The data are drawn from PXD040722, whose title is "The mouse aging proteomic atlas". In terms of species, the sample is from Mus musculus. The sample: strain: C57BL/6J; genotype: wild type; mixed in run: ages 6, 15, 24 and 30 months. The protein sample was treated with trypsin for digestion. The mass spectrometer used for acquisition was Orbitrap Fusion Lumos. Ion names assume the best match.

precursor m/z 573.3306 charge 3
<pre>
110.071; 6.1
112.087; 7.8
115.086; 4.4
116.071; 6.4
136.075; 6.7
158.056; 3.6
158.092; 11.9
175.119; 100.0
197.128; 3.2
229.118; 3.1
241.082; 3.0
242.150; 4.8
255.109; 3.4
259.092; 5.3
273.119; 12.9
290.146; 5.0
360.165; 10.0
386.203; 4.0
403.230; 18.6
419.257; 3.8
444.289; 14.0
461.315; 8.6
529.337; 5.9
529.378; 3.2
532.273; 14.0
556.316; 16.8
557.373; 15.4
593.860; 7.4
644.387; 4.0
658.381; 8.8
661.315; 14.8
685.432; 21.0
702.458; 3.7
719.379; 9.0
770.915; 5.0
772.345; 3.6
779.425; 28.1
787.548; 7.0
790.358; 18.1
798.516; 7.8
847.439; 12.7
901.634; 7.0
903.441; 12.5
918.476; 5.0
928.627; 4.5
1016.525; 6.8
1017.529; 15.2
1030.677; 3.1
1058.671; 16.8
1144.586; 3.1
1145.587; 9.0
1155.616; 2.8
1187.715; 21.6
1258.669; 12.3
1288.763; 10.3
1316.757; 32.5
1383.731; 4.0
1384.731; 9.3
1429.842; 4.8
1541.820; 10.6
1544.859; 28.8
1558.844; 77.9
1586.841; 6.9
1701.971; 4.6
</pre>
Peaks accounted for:
  175.119 y1
  290.146 y2
  403.230 y3
  532.273 y4
  661.315 y5
  790.358 y6
  903.441 y7
  1016.525 y8
  1144.586 y9
  461.315 b1
  702.458 b3
  928.627 b5
  529.337 b6 2+
  593.860 b7 2+
  658.381 b8 2+
  158.092 y1-NH3
  273.119 y2-NH3
  386.203 y3-NH3
  772.345 y6-H2O
  557.373 b2-NH3
  685.432 b3-NH3
  798.516 b4-NH3
  229.118 internal LD
  241.082 internal EE-H2O
  242.150 internal IQ
  259.092 internal EE
  112.087 immonium R-NH3
Rank 1: (tmtpro)-RIQLLEEELDR
Match probability: 0.99
Next best: nothing close
Precursor mass error: +0.3 ppm | Explained intensity: 44% | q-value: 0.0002 | From protein: Tropomyosin alpha-4 chain (Tpm4, Q6IRU2) | Protein positions: 55-65 | Measured neutral mass: 1716.970 Da